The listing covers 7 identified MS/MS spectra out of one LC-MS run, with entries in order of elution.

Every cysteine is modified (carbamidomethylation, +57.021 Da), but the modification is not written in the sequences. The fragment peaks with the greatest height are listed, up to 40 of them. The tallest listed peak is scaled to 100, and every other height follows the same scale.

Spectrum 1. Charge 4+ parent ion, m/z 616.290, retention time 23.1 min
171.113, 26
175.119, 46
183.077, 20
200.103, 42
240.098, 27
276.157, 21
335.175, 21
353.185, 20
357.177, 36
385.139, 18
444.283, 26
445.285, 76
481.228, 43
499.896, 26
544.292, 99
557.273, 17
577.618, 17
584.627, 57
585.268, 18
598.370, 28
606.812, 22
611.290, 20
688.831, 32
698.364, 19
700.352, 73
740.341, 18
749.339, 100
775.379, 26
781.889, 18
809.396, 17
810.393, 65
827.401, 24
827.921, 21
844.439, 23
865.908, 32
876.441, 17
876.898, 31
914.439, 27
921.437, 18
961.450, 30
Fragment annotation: y2+ 276.157, y11++ 688.831, y13++ 781.889, y14++ 810.393, b2+ 200.103, b5+ 585.268, y15-NH3++ 865.908, b2-NH3+ 183.077, a5+ 557.273
Top hit: AQQQEEQGSVNDVKEEEKEEK at M+1 (90%)
Elemental formula: C99H161N29O44 | Protein: Ribosomal biogenesis protein LAS1L (LAS1L, Q9Y4W2) | Location: 552-572 | Taxon: Homo sapiens

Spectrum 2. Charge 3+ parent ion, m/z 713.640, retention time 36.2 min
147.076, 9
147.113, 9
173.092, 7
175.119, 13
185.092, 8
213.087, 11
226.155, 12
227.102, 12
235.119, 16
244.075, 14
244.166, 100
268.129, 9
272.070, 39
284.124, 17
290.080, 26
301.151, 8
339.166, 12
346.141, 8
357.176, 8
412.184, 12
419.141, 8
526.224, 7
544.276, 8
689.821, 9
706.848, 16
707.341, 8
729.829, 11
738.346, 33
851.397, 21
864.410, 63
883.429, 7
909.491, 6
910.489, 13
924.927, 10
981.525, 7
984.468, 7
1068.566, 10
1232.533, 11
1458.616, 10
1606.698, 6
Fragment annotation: y1+ 147.113, y2+ 244.166, y5+ 544.276, y9+ 883.429, y10+ 984.468, y13++ 689.821, y14++ 738.346, y16++ 851.397, y17++ 924.927, b2+ 290.080, y2-H2O+ 226.155, y4-H2O++ 235.119, y14-NH3++ 729.829, b2-H2O+ 272.070, b3-H2O+ 419.141, int. DP-CO 185.092, int. DP 213.087, int. PE 227.102, int. PQGQD 526.224
Top hit: ECFPEPHQETGGPQGQDPK at M+1 (90%)
Elemental formula: C90H132N26O33S | Protein: Hemogen (HEMGN, Q9BXL5) | Location: 421-439 | Taxon: Homo sapiens

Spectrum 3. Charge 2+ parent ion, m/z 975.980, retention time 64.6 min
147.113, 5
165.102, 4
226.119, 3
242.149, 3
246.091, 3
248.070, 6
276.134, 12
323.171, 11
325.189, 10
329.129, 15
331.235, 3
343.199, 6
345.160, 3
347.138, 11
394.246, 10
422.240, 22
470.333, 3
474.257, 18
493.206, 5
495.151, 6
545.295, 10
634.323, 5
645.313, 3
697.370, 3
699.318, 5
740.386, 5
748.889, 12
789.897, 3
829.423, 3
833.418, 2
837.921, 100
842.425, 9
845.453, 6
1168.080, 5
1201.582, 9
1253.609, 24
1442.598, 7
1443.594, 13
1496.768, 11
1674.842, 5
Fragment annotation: y1+ 147.113, y4+ 474.257, y5+ 545.295, y8+ 842.425, y12+ 1253.609, y16++ 837.921, b2+ 276.134, b6+ 697.370, b16+ 1674.842, y16-NH3++ 829.423, int. QP 226.119, int. QPP 323.171, int. PQV 325.189, int. PPQV 422.240, int. PPQVPD 634.323
Top hit: FQPPQVPDQAPAEAPTEK at M+1 (90%)
Elemental formula: C87H132N22O29 | Protein: Ribosomal RNA-processing protein 8 (RRP8, O43159) | Location: 202-219 | Taxon: Homo sapiens

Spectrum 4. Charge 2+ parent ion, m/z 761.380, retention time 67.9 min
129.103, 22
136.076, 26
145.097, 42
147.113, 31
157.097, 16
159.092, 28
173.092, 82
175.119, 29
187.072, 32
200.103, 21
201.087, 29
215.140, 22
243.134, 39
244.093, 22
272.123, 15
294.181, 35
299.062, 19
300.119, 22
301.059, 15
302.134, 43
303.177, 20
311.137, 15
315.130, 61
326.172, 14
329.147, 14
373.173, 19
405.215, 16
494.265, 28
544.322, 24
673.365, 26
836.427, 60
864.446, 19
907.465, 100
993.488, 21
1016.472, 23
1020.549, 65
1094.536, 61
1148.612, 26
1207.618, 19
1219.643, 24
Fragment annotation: y1+ 175.119, y3+ 303.177, y5+ 544.322, y6+ 673.365, y7+ 836.427, y8+ 907.465, y9+ 1020.549, y10+ 1148.612, y11+ 1219.643, b2+ 173.092, b3+ 302.134, b4+ 373.173, a2+ 145.097, int. AQ 200.103, int. AE 201.087, int. EL-CO 215.140, int. EL 243.134, int. AEA 272.123, int. EAQ-H2O 311.137, int. EAQ 329.147, imm(Y) 136.076
Top hit: TAEAQLAYELQGAR at M+1 (90%)
Elemental formula: C65H105N19O23 | Protein: Flotillin-2 (FLOT2, Q14254) | Location: 234-247 | Taxon: Homo sapiens

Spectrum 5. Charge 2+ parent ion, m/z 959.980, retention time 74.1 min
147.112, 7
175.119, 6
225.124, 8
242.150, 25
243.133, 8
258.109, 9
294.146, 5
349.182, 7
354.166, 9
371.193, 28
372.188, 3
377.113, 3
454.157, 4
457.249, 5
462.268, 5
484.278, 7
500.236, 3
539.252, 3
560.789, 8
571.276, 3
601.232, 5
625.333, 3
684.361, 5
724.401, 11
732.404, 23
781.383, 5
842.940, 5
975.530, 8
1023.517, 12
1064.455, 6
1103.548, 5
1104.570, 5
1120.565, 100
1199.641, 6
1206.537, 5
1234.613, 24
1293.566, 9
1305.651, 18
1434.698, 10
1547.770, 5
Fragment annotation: y1+ 175.119, y3+ 349.182, y4+ 462.268, y5+ 625.333, y6+ 724.401, y9+ 1023.517, y10+ 1120.565, y10++ 560.789, y11+ 1234.613, y12+ 1305.651, y13+ 1434.698, y14+ 1547.770, b2+ 242.150, b3+ 371.193, b4+ 484.278, b6+ 684.361, y10-NH3+ 1103.548, b2-NH3+ 225.124, b3-NH3+ 354.166, b7-NH3+ 781.383, int. EL 243.133, int. QE 258.109, int. QELE 500.236
Top hit: LQELEANPPSDVYLSSR at M+1 (90%)
Elemental formula: C83H132N22O30 | Protein: Lysine-specific histone demethylase 1A (KDM1A, O60341) | Location: 508-524 | Taxon: Homo sapiens

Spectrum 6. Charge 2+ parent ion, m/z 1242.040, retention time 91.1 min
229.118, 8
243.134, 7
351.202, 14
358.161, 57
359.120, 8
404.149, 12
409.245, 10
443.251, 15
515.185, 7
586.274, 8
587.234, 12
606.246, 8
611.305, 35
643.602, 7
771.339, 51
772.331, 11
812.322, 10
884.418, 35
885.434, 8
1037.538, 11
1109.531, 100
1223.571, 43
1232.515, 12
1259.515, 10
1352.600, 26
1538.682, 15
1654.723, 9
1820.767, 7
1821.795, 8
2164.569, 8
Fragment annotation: y3+ 409.245, y5+ 611.305, y6+ 771.339, y7+ 884.418, y9+ 1109.531, y10+ 1223.571, y12+ 1538.682, b2+ 243.134, b3+ 358.161, b5+ 586.274, b10+ 1259.515, b7-NH3+ 812.322, int. DI 229.118, int. DNE 359.120
Top hit: IEDIDNEDWENPQLCSDYVK at M+1 (90%)
Elemental formula: C106H156N26O41S | Protein: G2/mitotic-specific cyclin-B2 (CCNB2, O95067) | Location: 117-136 | Taxon: Homo sapiens

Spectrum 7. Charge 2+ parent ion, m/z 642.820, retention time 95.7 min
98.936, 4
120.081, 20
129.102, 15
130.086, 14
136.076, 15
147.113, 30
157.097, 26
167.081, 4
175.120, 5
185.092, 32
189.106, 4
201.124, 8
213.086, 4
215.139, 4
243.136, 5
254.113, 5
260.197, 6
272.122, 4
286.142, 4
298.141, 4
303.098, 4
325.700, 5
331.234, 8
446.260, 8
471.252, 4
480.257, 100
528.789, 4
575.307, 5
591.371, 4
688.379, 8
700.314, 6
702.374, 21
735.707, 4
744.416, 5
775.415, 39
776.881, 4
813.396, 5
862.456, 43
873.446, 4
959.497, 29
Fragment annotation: y1+ 147.113, y2+ 260.197, y3+ 331.234, y4+ 446.260, y5+ 575.307, y6+ 688.379, y7+ 775.415, y8+ 862.456, y9+ 959.497, y9++ 480.257, y1-H2O+ 129.102, y1-NH3+ 130.086, y9-H2O++ 471.252, a3+ 298.141, int. PS-CO 157.097, int. PS-H2O 167.081, int. PS 185.092, int. SL 201.124, int. LE-CO 215.139, int. LE 243.136, int. PSS-H2O 254.113, int. PSS 272.122
Top hit: (-17.03)-QDVPSSLEDALK (99%)
Elemental formula: C55H89N13O22 | Protein: Kinetochore-associated protein 1 (KNTC1, P50748) | Location: 871-882 | Taxon: Homo sapiens

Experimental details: The sample was taken from Homo sapiens. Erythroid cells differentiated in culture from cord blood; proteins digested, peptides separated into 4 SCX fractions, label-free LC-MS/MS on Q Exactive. Experimental condition: material: erythroid cells differentiated from umbilical cord blood; fraction: SCX fraction 2; method: label-free, Q Exactive. Peptides were generated by digestion with trypsin. Frag. method: HCD.